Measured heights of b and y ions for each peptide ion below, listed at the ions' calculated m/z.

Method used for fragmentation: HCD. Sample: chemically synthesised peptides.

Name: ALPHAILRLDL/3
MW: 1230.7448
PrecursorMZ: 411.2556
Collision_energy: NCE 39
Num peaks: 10
132.102 61 y1
185.128 245 b2
247.129 51 y2
360.213 25 y3
475.793 185 y8(2+)
516.314 140 y4
629.398 325 y5
742.482 394 y6
813.519 999 y7
950.578 131 y8

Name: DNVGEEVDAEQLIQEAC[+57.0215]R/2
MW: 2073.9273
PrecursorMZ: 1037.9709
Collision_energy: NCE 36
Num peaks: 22
175.119 239 y1
230.077 999 b2
329.146 301 b3
335.150 168 y2
386.167 79 b4
406.187 351 y3
515.210 68 b5
535.229 236 y4
644.252 67 b6
663.288 472 y5
743.321 26 b7
776.372 395 y6
889.456 299 y7
1017.515 300 y8
1058.427 22 b10
1146.557 223 y9
1217.594 423 y10
1332.621 499 y11
1431.690 202 y12
1560.732 136 y13
1689.775 52 y14
1746.796 83 y15

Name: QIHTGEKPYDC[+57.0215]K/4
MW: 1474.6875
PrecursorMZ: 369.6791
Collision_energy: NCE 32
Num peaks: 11
147.113 190 y1
307.143 999 y2
341.647 352 y5(2+)
405.694 55 y6(2+)
412.189 150 y10(3+)
422.170 347 y3
449.884 41 y11(3+)
498.726 152 y8(2+)
549.250 167 y9(2+)
585.234 274 y4
682.286 601 y5

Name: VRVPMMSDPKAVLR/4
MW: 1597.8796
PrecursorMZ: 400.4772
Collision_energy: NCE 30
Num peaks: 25
175.119 157 y1
178.126 15 b3(2+)
226.653 56 b4(2+)
256.177 202 b2
288.203 52 y2
292.173 7 b5(2+)
293.705 60 y5(2+)
342.232 999 y6(2+)
355.245 705 b3
383.204 17 y10(3+)
387.271 84 y3
399.745 40 y7(2+)
401.209 31 b7(2+)
443.261 120 y8(2+)
452.298 32 b4
458.309 529 y4
508.781 314 y9(2+)
574.302 56 y10(2+)
583.338 365 b5
586.404 231 y5
683.456 221 y6
714.379 42 b6
798.483 23 y7
801.411 7 b7
885.515 56 y8

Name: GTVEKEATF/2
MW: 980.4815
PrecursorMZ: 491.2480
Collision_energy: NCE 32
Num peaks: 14
159.076 314 b2
166.086 999 y1
258.145 181 b3
267.134 281 y2
387.187 167 b4
412.213 176 y7(2+)
467.214 34 y4
515.282 29 b5
595.309 410 y5
644.325 99 b6
715.362 204 b7
724.351 545 y6
816.410 135 b8
823.420 252 y7

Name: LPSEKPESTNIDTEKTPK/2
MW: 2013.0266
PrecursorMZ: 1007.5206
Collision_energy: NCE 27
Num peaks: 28
147.113 30 y1
211.144 92 b2
244.166 278 y2
298.176 56 b3
345.213 201 y3
427.219 305 b4
473.308 79 y4
555.314 970 b5
652.366 41 b6
703.398 227 y6
730.367 38 y13(2+)
771.370 44 b14(2+)
781.409 86 b7
794.415 354 y14(2+)
818.425 95 y7
835.418 110 b15(2+)
858.936 113 y15(2+)
868.441 74 b8
885.941 999 b16(2+)
902.452 316 y16(2+)
950.979 495 y17(2+)
1146.600 61 y10
1196.616 82 b11
1233.632 84 y11
1311.643 161 b12
1459.728 838 y13
1587.822 60 y14
1669.828 99 b15

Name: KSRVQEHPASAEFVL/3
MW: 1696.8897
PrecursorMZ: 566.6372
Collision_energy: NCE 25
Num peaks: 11
132.102 183 y1
231.170 64 y2
378.239 5 y3
517.281 13 b9(2+)
560.797 15 b10(2+)
596.315 26 b11(2+)
660.836 387 b12(2+)
734.371 999 b13(2+)
783.905 506 b14(2+)
785.405 42 y14(2+)
865.464 11 b7

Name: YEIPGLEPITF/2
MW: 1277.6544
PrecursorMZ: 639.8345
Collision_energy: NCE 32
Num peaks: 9
166.086 749 y1
267.134 715 y2
293.113 999 b2
477.271 378 y4
560.271 183 b5
673.356 96 b6
802.398 225 b7
873.472 230 y8
899.451 112 b8

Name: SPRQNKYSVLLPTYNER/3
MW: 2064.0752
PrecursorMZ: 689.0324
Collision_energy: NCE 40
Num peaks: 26
175.119 303 y1
185.092 35 b2
304.162 95 y2
341.193 80 b3
356.198 59 b6(2+)
390.188 66 y6(2+)
418.204 51 y3
437.730 113 b7(2+)
469.252 58 b4
481.246 89 b8(2+)
530.780 29 b9(2+)
581.268 158 y4
583.295 239 b5
587.322 9 b10(2+)
682.315 228 y5
711.390 188 b6
779.368 999 y6
874.453 57 b7
892.452 205 y7
961.485 39 b8
1005.536 138 y8
1060.553 24 b9
1104.605 26 y9
1173.637 21 b10
1191.637 46 y10
1286.722 8 b11

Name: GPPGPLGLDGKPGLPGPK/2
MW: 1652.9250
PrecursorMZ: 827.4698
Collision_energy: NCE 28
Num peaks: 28
147.113 41 y1
155.081 241 b2
244.166 138 y2
252.134 79 b3
301.187 37 y3
309.156 220 b4
398.240 838 y4
511.324 41 y5
519.293 238 b6
568.327 50 y12(2+)
576.314 62 b7
665.398 503 y7
673.396 259 y14(2+)
689.398 87 b8
701.906 47 y15(2+)
705.891 66 b16(2+)
750.433 999 y16(2+)
798.959 112 y17(2+)
804.425 251 b9
850.515 338 y9
965.541 184 y10
989.541 195 b11
1078.625 63 y11
1135.647 245 y12
1256.700 242 b14
1345.784 161 y14
1402.805 111 y15
1499.858 152 y16

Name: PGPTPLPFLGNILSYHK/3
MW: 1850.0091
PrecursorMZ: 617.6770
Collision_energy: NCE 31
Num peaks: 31
147.113 186 y1
155.081 141 b2
252.134 41 b3
284.172 233 y2
324.179 44 y5(2+)
353.182 287 b4
380.721 73 y6(2+)
437.743 46 y7(2+)
447.235 114 y3
450.235 161 b5
466.253 127 y8(2+)
522.795 86 y9(2+)
534.267 387 y4
563.319 999 b6
596.330 46 y10(2+)
644.856 699 y11(2+)
647.351 780 y5
749.924 383 y13(2+)
760.435 132 y6
807.440 796 b8
848.975 79 y15(2+)
874.478 235 y7
877.485 114 y16(2+)
920.524 125 b9
931.500 959 y8
977.545 109 b10
1044.584 286 y9
1091.588 152 b11
1191.652 96 y10
1204.672 54 b12
1288.705 172 y11